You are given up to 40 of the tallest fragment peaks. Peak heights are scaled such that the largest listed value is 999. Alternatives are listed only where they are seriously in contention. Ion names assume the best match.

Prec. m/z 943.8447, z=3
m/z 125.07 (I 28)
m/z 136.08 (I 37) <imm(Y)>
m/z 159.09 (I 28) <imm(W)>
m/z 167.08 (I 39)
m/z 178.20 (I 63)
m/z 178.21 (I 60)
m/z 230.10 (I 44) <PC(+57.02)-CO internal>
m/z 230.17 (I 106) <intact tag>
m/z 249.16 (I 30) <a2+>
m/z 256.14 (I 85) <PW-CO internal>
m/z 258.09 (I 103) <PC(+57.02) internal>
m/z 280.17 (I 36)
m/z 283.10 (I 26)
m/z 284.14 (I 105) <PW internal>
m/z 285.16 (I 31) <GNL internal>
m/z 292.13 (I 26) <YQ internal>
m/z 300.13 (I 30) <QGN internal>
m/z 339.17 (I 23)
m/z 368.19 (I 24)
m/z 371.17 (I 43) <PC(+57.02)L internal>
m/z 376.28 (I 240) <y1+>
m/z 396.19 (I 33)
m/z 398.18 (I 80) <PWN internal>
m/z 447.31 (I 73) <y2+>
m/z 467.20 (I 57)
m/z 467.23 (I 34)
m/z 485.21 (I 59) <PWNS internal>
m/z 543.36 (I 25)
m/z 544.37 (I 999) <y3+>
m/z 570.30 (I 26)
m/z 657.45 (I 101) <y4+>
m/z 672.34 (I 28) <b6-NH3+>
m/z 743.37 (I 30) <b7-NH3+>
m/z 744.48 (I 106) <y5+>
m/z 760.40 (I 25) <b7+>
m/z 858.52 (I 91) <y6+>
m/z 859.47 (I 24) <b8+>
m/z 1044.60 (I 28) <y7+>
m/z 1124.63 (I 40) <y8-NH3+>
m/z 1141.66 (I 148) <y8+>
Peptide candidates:
1. LYQGNLAVTTLGSPC(+57.02)LPWNSLPAK(+229.16): 90%
Calculated monoisotopic mass: 2828.5098 Da
Mass error: +0.9 ppm
Explained intensity: 85%
Observed mass: 2828.512 Da
Residues whose order the peaks leave open: L1-A7, T9-L16

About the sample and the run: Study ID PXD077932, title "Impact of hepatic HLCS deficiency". organism=Mus musculus. Sample conditions: run type: fraction series; material: liver; genotype: Hlcs floxed; time: 24 h fasted; tmt mix: eGFP-injected control and iCre-injected Hlcs liver knockout; fraction: 11. The peptides result from digestion with trypsin. Which instrument and fragmentation? Orbitrap Fusion Lumos and HCD.